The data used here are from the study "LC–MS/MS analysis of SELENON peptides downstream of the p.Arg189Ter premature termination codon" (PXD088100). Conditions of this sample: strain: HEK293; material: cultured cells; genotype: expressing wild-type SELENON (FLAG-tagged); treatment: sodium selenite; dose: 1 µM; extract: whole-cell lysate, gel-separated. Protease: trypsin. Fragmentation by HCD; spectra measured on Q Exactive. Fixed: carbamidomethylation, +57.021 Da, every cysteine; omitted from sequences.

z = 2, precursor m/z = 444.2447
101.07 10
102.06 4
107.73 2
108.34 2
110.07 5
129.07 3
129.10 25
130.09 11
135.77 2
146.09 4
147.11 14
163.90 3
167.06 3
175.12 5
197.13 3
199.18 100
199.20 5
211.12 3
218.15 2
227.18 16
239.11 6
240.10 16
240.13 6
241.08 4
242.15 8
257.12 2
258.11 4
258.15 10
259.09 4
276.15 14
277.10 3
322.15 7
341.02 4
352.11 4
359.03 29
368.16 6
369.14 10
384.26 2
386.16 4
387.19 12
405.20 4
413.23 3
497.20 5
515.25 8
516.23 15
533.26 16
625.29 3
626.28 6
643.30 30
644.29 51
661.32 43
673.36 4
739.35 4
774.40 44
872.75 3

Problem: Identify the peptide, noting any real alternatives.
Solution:
1. LLQQEEK (secure)

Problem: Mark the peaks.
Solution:
immonium Q: 101.07
immonium E: 102.06
y(1)-H2O: 129.10
y(1)-NH3: 130.09
y(1): 147.11
a(2): 199.18
b(2): 227.18
int QE-H2O: 240.10
int EE-H2O: 241.08
int LQ: 242.15
int QQ: 257.12
int QE: 258.11
y(2)-H2O: 258.15
int EE: 259.09
y(2): 276.15
y(5)-H2O^2: 322.15
int QQE-H2O: 368.16
int QQE: 386.16
y(3)-H2O: 387.19
y(3): 405.20
y(4)-H2O: 515.25
y(4)-NH3: 516.23
y(4): 533.26
y(5)-H2O: 643.30
y(5)-NH3: 644.29
y(5): 661.32
y(6): 774.40

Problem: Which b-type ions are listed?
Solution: b2.

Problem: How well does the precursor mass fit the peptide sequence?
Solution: With a calculated m/z of 444.2453, the error comes to -1.3 ppm.